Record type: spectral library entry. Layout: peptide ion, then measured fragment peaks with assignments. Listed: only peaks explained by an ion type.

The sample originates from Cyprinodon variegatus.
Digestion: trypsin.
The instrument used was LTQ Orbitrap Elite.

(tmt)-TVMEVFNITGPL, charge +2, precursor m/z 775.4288
120.0809/176 imm(F)
155.0815/164 internal GP
229.1548/590 y2
230.1700/98 tag ion
262.1182/49 internal FN
286.1763/57 y3
303.2232/49 a1
331.2178/174 b1
402.2919/49 a2
430.2864/248 b2
533.3301/43 a3
561.3259/276 b3
662.3744/193 a4
690.3696/1000 b4
761.4402/94 a5
789.4374/505 b5
936.5061/242 b6
1022.5524/67 a7
1050.5481/231 b7
1163.6317/92 b8
1264.6716/61 b9
Probability: 99%

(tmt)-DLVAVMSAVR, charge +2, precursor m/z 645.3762
104.0530/136 imm(M)
143.1178/84 internal VA-CO
158.0921/106 y1-NH3
171.1125/92 internal VA
175.1188/509 y1
230.1702/386 tag ion
257.1615/125 y2-NH3
272.1071/73 internal MSA-H2O
284.1978/81 internal LVA
290.1166/66 internal MSA
345.1972/731 b1
430.2855/150 a2
458.2812/362 b2
557.3500/484 b3
628.3870/1000 b4
662.3661/76 y6
727.4547/596 b5
733.4008/224 y7
832.4677/233 y8
858.4975/113 b6
927.5131/101 b7-H2O
945.5559/558 y9
1289.7461/646 precursor
Probability: 99%

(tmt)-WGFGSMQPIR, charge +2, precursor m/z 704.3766
104.0532/86 imm(M)
175.1188/397 y1
230.1702/1000 tag ion
271.1772/91 y2-NH3
368.2291/310 y3-NH3
385.2562/146 y3
388.2554/105 a1
416.2504/81 b1
473.2713/80 b2
592.3425/70 a3
644.3502/70 y5
677.3610/212 b4
736.3961/127 a5
746.3839/73 b5-H2O
764.3920/402 b5
867.4348/117 a6
895.4296/161 b6
992.4913/202 y9
1023.4951/93 b7
1407.7361/246 precursor
Probability: 99%